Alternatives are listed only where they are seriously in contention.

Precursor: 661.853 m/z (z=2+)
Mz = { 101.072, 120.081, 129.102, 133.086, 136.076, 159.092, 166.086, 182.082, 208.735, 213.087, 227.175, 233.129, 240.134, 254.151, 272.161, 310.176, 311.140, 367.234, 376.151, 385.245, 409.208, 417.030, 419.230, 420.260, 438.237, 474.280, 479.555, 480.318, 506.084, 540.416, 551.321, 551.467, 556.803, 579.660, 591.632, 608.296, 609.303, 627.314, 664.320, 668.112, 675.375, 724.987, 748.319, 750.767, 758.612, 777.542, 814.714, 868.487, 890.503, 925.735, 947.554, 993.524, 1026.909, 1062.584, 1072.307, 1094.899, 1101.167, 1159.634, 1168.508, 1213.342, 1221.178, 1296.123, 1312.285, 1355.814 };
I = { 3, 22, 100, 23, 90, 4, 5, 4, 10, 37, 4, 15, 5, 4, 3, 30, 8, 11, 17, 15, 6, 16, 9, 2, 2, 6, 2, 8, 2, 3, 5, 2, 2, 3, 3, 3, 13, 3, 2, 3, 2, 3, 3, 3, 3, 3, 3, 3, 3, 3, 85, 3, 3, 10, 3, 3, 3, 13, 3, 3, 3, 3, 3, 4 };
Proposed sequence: YPDPVSIIQKY
ID confidence: 0.99
Mods: none | Monoisotopic mass: 1321.6918 Da | Intensity explained: 48% | Cleavages seen: 7 of 10 | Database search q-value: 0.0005 | Species: Homo sapiens | Measured neutral mass: 1321.691 Da
Fragment ions: 101.07 = imm. Q; 136.08 = imm. Y; 182.08 = y1+; 213.09 = int(PD); 227.18 = int(II); 233.13 = a2+; 310.18 = y2+; 376.15 = b3+; 409.21 = int(PDPV); 438.24 = y3+; 474.28 = y8++; 551.32 = y4+; 947.55 = y8+; 1062.58 = y9+; 1159.63 = y10+

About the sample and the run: The origin of the sample is Homo sapiens. The sample: material: lung tumor tissue; clinical group: non-small cell lung carcinoma; extract: MHC class I immunoprecipitation (W6/32), eluted peptides. Was there a digestion step? No, the peptides were measured without protease treatment. The instrument used was orbitrap.